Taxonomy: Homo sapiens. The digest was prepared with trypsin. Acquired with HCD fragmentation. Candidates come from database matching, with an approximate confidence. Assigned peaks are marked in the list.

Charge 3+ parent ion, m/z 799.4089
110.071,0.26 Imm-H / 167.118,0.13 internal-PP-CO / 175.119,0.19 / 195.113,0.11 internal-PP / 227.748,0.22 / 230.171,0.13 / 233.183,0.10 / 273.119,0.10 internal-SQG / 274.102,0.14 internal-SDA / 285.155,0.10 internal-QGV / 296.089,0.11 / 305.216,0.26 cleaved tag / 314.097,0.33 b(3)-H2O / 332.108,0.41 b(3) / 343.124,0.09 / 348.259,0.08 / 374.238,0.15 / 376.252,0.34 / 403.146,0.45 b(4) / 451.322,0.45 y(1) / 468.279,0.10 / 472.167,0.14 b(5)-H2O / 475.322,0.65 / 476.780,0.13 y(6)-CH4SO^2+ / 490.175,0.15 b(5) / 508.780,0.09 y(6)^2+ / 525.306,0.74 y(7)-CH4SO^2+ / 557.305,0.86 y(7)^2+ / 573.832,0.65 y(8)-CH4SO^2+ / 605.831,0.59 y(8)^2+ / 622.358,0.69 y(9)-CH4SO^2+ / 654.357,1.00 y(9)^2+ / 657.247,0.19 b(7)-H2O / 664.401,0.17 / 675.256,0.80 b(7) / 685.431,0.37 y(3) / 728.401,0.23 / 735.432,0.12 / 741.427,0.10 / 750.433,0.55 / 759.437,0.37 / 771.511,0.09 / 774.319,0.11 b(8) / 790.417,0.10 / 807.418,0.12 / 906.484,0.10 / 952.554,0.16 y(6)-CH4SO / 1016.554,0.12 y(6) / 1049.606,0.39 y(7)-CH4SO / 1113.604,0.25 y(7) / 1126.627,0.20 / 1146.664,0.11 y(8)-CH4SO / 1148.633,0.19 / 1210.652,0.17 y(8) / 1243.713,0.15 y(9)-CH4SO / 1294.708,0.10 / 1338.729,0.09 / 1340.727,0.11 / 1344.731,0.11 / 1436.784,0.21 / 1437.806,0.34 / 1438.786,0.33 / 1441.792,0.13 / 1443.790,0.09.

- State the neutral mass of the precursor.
  Using (m/z − 1.00728) × 3, the mass is 2395.205 Da.

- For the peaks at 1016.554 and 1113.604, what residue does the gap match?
  A gap of 97.050 fits proline (P), residue mass 97.053.

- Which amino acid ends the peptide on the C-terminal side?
  Lysine, symbol K.

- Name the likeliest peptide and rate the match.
  [+42.0106]-SSDASQGVITTPPPPSM[+15.9949]PHK[+304.2071] (prob. 99%)

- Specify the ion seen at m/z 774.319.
  The ion b(8) gives the peak at m/z 774.319; it corresponds to the first 8 residues (SSDASQGV), charge 1+.